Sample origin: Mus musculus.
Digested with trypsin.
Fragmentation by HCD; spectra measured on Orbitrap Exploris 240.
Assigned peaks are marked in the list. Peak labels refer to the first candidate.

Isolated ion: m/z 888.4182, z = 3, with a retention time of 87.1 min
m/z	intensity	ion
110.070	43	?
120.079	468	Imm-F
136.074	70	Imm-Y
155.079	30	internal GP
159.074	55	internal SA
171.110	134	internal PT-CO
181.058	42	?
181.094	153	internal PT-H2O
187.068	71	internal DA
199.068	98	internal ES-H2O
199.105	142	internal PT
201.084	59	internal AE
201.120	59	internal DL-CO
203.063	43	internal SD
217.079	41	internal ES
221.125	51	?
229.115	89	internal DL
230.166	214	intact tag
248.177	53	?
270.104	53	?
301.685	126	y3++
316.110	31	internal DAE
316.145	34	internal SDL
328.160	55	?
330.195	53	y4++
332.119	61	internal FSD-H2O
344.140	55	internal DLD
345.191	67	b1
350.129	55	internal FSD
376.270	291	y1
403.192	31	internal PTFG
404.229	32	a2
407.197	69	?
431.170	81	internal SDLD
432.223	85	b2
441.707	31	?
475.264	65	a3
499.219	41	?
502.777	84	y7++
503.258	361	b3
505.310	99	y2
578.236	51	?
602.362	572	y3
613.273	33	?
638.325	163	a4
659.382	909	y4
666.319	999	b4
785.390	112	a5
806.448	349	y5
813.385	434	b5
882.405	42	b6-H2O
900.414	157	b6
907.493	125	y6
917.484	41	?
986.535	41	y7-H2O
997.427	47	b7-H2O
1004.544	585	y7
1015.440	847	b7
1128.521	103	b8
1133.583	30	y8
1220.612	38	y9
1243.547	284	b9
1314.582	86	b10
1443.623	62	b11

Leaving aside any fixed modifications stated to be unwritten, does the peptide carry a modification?
Yes. Present: a TMT 6/10/11-plex tag on the N-terminus and a TMT 6/10/11-plex tag on K20.

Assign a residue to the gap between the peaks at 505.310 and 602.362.
A difference of 97.052 is observed; it matches proline (P), residue mass 97.053.

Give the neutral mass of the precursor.
It comes to 2662.233 Da, via (m/z − 1.00728) × 3.

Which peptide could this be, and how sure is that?
[+229.1629]-DSAYFSDLDAESEPTFGPEK[+229.1629]
Confidence: 99%

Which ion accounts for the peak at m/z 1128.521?
The identity of the m/z 1128.521 peak is b8: the first 8 residues (DSAYFSDL), charge 1+.

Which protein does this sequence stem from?
Serine/threonine-protein kinase LMTK1 (Aatk, Q80YE4), residues 998 to 1017.

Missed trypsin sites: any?
No.

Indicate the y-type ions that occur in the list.
y1, y2, y3, y4, y5, y6, y7, y8 and y9.